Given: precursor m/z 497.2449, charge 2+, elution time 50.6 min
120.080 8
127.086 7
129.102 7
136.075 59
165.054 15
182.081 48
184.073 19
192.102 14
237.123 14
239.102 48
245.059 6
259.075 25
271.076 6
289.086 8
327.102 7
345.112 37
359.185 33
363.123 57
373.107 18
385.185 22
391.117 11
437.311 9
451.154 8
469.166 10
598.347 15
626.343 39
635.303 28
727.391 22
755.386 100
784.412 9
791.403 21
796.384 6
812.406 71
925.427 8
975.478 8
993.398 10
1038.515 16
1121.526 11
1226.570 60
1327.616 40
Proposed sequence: AMRPGLEGY
Conf.: 99%
Next best: n/a
Modified residues: none; Molecular formula: C43H68N12O13S; Source protein: DNA replication licensing factor MCM5 (MCM5, P33992); Protein's organism: Homo sapiens; Measured neutral mass: 992.475 Da
Peak labels:
  182.081 y1 +Y
  239.102 y2 +G
  635.303 y6
  791.403 y7 +R
  359.185 b3 +AMR
  626.343 b6 +PGL
  755.386 b7 +E
  812.406 b8 +G
  598.347 a6
  727.391 a7
  784.412 a8
  136.075 imm Y

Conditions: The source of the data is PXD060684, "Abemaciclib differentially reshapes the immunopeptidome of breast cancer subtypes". In terms of species, the sample is from Homo sapiens. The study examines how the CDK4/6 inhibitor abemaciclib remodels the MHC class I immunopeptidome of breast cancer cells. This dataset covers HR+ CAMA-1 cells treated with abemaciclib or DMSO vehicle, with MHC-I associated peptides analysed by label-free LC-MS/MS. Experimental condition: strain: CAMA-1; material: cell line; health: breast adenocarcinoma (HR+); treatment: abemaciclib. There was no protease digestion in this experiment. Instrument | LTQ FT.